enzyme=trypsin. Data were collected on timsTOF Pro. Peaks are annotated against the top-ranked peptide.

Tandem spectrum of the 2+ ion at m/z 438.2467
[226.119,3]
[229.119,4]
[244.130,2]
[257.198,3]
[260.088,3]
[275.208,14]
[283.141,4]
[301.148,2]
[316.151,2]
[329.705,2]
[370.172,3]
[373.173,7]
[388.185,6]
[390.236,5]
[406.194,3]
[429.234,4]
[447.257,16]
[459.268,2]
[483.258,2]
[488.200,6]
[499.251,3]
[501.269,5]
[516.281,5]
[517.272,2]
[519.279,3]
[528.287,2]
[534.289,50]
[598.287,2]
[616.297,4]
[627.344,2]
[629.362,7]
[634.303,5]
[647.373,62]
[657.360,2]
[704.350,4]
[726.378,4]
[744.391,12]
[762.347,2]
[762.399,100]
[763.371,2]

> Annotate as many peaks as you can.
y7 at 762.399 | y6 at 647.373 | y5 at 534.289 | y4 at 447.257 | y2 at 275.208 | y7-H2O at 744.391 | y6-H2O at 629.362 | int. DLSG at 373.173 | int. SGDK at 388.185 | y5-H2O at 516.281 | y3 at 390.236 | b4 at 429.234 | b2 at 229.119 | y2-H2O at 257.198 | int. SGD at 260.088 | int. DK at 244.130 | int. DLS at 316.151

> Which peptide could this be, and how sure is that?
1) LDLSGDKK (prob. 0.90)
2) LDISGDKK (prob. 0.10)
The sequence fits with Ile and with Leu.

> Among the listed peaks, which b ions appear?
b2 and b4.

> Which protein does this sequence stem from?
EF-hand domain-containing protein (EDS130_LOCUS3401, A0A814ULD0, Adineta ricciae), residues 160 to 167; it is shared, with other genes numbering 16.